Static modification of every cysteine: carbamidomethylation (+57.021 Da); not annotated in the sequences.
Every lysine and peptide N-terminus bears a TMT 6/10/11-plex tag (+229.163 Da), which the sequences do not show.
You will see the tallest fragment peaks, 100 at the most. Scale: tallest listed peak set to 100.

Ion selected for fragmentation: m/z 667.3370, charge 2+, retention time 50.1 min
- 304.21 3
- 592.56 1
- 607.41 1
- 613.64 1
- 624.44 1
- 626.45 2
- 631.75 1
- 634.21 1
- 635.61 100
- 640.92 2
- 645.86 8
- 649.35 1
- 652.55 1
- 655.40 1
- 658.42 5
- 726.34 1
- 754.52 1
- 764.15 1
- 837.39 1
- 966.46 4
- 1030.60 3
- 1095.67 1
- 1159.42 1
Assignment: YLTFM[Oxidation]EER - 0.90
Modifications: oxidation on M5 | Share of listed intensity explained: 9% | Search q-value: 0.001 | Protein match: AT-rich interactive domain-containing protein 1B (ARID1B, Q8NFD5) | Residues: 1146-1153 | Protein's organism: Homo sapiens | Neutral mass: 1332.659 Da | Order not fixed by the main ion series: Y1-T3, M5-E6, E7-R8
Peak labels: 658.42: prec-H2O^2, 304.21: y2, 1030.60: b6, 754.52: b4, 607.41: b3

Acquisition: This sample is of Homo sapiens origin. Conditions of this sample: run type: fraction series; material: hiPSC-derived pancreatic endocrine cells and adult pancreatic islets (mixed in TMT pool); extract: basic pH reversed-phase peptide fraction. The digest was prepared with trypsin. Recorded with CID fragmentation (instrument: Orbitrap Fusion). Low-resolution MS/MS; allow 0.5 m/z on fragment masses.